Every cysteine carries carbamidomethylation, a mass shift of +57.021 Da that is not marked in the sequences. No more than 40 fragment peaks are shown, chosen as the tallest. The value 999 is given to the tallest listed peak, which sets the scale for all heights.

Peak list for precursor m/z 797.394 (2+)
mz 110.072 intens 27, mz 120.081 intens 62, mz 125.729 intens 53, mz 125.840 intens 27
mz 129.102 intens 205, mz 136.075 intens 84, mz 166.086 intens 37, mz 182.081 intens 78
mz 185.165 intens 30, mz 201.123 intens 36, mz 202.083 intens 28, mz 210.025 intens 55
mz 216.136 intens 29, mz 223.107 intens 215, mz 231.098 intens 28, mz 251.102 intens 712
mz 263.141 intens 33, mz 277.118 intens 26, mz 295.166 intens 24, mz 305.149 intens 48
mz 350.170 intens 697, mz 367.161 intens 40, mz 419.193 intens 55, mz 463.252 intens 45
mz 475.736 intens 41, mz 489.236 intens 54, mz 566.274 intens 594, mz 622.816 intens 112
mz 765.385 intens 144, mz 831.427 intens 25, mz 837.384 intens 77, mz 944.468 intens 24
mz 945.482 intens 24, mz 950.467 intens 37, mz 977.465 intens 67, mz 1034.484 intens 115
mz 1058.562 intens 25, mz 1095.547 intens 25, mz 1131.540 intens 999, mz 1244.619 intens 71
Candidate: SYVLPGPDQRADLY (confidence 90%)
Mods: none
Molecular formula: C72H108N18O23
Explained intensity: 80%
Bond coverage: 8 of 13
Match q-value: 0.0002
Species: Homo sapiens
Observed mass: 1592.773 Da
Order not shown by the fragments: S1-Y2, P7-D8, Q9-D12
Marked peaks: Y immonium 136.075, y1 182.081, a2 223.107, b2 251.102, y2 295.166, b3 350.170, internal-PGPD 367.161, b4 463.252, y8(2+) 489.236, y10(2+) 566.274, y11(2+) 622.816, y6 765.385, y8 977.465, y9 1034.484, b10-H2O 1095.547, y10 1131.540, y11 1244.619

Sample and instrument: Origin (species): Homo sapiens. Cleavage enzyme: chymotrypsin. The instrument in this experiment was Q Exactive Plus; ions were fragmented by HCD.